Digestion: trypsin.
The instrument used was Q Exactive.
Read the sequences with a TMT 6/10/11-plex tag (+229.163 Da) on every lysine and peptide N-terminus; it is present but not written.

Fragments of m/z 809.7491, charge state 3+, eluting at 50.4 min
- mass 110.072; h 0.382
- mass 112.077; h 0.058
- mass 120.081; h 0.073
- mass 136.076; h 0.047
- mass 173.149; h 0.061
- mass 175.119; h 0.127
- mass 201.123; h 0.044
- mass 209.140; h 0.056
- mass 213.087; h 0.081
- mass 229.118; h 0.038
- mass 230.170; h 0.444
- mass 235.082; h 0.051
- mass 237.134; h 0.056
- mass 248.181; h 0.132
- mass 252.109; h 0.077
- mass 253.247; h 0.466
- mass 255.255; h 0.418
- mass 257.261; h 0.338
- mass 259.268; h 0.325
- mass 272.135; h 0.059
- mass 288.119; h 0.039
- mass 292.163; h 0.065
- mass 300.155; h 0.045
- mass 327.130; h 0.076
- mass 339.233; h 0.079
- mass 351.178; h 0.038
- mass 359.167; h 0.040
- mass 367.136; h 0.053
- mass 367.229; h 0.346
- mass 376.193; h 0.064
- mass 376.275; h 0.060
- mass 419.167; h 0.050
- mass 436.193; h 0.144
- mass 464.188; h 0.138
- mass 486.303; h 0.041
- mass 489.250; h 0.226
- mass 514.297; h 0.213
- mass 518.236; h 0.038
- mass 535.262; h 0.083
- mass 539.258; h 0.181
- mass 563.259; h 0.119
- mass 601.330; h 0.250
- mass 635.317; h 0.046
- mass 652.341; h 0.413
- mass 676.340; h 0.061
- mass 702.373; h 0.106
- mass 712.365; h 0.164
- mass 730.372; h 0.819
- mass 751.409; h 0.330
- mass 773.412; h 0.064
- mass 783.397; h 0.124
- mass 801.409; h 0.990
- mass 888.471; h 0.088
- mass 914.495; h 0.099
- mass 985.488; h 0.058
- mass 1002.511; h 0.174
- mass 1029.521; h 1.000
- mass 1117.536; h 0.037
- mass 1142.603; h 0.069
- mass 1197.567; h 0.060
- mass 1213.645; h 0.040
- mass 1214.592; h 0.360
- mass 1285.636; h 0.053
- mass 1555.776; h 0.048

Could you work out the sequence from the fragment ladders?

Precursor: m/z 809.7491; charge: 3+; neutral mass: 2426.225 Da.

y ladder, starting at 19.018 for water plus a proton, read from the C-terminus:
y1 175.119: +156.101 = R
y3 376.193: +201.074 = possibly N + S
y4 539.258: +163.065 = Y
y5 652.341: +113.083 = L/I
y6 751.409: +99.068 = V
y7 888.471: +137.062 = H
y8 1002.511: +114.040 = N
y9 1117.536: +115.025 = D
y10 1214.592: +97.056 = P
y11 1285.636: +71.044 = A
Gap between the last y ion and the whole peptide (MH+): 1141.60 = residues not identified by this step

b ladder, read from the N-terminal end, beginning with a proton (1.007):
b1 367.229: +366.222 = H with the terminal +229.16
b2 514.297: +147.068 = F
b3 601.330: +87.033 = S
b4 730.372: +129.042 = E
b5 801.409: +71.037 = A
b6 914.495: +113.086 = L/I
b7 1029.521: +115.026 = D
b8 1142.603: +113.082 = L/I
b9 1213.645: +71.042 = A

That gives HFSEALDLAPDNHVLY<gap 201.074>R; these steps do not settle the rest. I and L are not distinguished.

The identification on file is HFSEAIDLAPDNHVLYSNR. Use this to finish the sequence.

Gap 201.074 -> SN (201.075)
The whole peptide comes to 2426.218 Da, against 2426.225 measured.

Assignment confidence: secure, 99%
Peak annotations: 175.12 [y1]; 376.19 [y3]; 539.26 [y4]; 652.34 [y5]; 751.41 [y6]; 888.47 [y7]; 1002.51 [y8]; 1117.54 [y9]; 1214.59 [y10]; 1285.64 [y11]; 367.23 [b1]; 514.30 [b2]; 601.33 [b3]; 730.37 [b4]; 801.41 [b5]; 914.50 [b6]; 1029.52 [b7]; 1142.60 [b8]; 1213.65 [b9]; 272.14 [y2-NH3]; 359.17 [y3-NH3]; 635.32 [y5-NH3]; 985.49 [y8-NH3]; 1197.57 [y10-NH3]; 292.16 [b3-H2O²⁺]; 712.37 [b4-H2O]; 783.40 [b5-H2O]; 339.23 [a1]; 486.30 [a2]; 702.37 [a4]; 773.41 [a5]; 201.12 [internal ID-CO]; 209.14 [internal HV-CO]; 213.09 [internal PD]; 229.12 [internal ID]; 237.13 [internal HV]; 252.11 [internal NH]; 288.12 [internal SEA]; 300.16 [internal AID]; 327.13 [internal PDN]; 351.18 [internal NHV]; 367.14 [internal DNH]; 464.19 [internal PDNH]; 563.26 [internal PDNHV]; 676.34 [internal PDNHVL]; 110.07 [imm(H)]; 120.08 [imm(F)]; 136.08 [imm(Y)]; 230.17 [intact tag]